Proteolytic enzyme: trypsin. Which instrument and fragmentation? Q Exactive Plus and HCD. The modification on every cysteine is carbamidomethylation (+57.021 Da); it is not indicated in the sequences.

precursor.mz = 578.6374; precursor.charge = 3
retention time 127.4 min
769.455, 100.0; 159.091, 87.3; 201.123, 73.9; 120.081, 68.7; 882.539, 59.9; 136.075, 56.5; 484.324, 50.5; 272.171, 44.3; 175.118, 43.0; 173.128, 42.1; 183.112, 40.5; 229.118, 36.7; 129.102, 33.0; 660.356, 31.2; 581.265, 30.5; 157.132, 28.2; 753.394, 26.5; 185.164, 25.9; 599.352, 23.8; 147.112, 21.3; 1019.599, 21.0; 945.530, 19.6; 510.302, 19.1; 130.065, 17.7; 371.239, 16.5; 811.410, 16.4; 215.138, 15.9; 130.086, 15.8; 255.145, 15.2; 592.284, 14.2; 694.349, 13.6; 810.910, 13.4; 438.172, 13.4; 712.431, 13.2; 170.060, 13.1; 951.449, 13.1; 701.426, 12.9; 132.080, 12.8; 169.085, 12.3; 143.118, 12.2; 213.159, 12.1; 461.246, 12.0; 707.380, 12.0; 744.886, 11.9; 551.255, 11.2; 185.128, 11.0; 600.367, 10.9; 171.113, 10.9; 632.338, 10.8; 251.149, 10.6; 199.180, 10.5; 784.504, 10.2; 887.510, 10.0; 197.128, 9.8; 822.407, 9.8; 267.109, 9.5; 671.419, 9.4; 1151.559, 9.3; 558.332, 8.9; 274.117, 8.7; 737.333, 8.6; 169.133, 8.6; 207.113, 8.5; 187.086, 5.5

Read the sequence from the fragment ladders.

Precursor m/z = 578.6374, charge = 3+, neutral mass = 1732.890 Da.

The y series is read from the C-terminus and starts from water plus a proton (19.018):
y1 175.118: +156.100 = R
y2 272.171: +97.053 = P
y3 371.239: +99.068 = V
y4 484.324: +113.085 = L/I
y5 599.352: +115.028 = D
y6 712.431: +113.079 = L/I
y7 769.455: +57.024 = G
y8 882.539: +113.084 = L/I
y9 1019.599: +137.060 = H
The whole peptide (MH+) lies 714.30 above the last y ion, matching a stretch that the mass alone does not identify

So far the sequence reads {714.30}HLGLDLVPR, with masses in place of the unread parts. L stands for leucine or isoleucine, which have the same mass.

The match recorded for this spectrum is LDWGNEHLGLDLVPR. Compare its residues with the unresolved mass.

- LDWGNE: calculated 714.297, observed 714.30
Peptide mass: 1732.890 Da (calculated).

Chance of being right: 99%
Annotation: 175.118 [y1], 272.171 [y2], 371.239 [y3], 484.324 [y4], 599.352 [y5], 712.431 [y6], 769.455 [y7], 882.539 [y8], 1019.599 [y9], 510.302 [y9^2], 660.356 [y12^2], 753.394 [y13^2], 810.910 [y14^2], 229.118 [b2], 255.145 [y2-17], 744.886 [y13-17^2], 201.123 [a2], 143.118 [int. LG-28], 169.133 [int. VP-28], 171.113 [int. LG], 185.164 [int. LV-28], 197.128 [int. VP], 213.159 [int. LV], 251.149 [int. HL], 267.109 [int. EH], 438.172 [int. GNEH], 159.091 [imm(W)], 811.410 [y14^2 M+1]